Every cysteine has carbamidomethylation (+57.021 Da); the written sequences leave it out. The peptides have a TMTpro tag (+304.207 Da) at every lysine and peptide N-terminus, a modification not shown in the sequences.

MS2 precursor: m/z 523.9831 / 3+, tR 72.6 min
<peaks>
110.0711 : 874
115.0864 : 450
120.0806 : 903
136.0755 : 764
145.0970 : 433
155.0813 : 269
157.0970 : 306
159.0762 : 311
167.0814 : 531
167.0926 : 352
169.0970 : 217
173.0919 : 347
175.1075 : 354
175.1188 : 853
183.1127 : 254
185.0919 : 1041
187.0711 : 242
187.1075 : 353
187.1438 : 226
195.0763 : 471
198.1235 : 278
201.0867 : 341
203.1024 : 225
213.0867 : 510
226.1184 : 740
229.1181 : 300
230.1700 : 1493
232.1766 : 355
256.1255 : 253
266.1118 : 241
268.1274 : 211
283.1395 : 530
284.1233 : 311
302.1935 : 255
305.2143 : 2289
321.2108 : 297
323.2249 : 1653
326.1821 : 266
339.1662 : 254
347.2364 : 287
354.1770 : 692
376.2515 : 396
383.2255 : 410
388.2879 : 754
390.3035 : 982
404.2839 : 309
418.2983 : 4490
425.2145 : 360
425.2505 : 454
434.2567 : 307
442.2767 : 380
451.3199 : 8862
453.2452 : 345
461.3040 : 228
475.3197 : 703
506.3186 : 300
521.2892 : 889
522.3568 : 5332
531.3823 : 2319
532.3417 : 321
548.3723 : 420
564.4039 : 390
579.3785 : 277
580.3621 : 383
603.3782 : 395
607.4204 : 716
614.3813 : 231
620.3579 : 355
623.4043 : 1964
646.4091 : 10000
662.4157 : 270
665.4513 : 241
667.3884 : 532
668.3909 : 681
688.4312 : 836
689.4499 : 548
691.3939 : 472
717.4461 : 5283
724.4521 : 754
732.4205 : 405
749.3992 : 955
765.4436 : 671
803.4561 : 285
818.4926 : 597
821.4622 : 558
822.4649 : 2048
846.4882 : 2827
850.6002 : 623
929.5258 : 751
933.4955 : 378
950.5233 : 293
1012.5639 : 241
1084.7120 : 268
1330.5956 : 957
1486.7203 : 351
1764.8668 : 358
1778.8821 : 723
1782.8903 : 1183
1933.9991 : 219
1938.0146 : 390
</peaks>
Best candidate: LIDAETTAK
Probability correct: 99%
Chemical formula: C57[13C]14H122N12[15N]4O22
Precursor error: +0.3 ppm
Backbone bonds with an ion: 8 of 8
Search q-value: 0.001
Protein match: Triokinase/FMN cyclase (Tkfc, Q8VC30)
Protein positions: 326-334
Taxon: Mus musculus
Order taken from the database: none
Marked peaks:
  451.3199 y1
  522.3568 y2
  623.4043 y3
  724.4521 y4
  418.2983 b1
  531.3823 b2
  646.4091 b3
  717.4461 b4
  846.4882 b5
  929.5258 b6-H2O
  390.3035 a1
  689.4499 a4
  818.4926 a5
  145.0970 int TA-CO
  155.0813 int TA-H2O
  159.0762 int DA-CO
  173.0919 int TA
  175.1075 int TT-CO
  185.0919 int TT-H2O
  187.0711 int DA
  201.0867 int AE
  203.1024 int TT
  229.1181 int ID
  305.2143 tag ion

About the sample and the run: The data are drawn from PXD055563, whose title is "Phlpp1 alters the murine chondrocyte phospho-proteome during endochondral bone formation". The material is from Mus musculus. Conditions of this sample: material: chondrocytes; extract: total protein (unenriched); fraction: 05. Cleaved with trypsin. Source instrument: Orbitrap Fusion Lumos.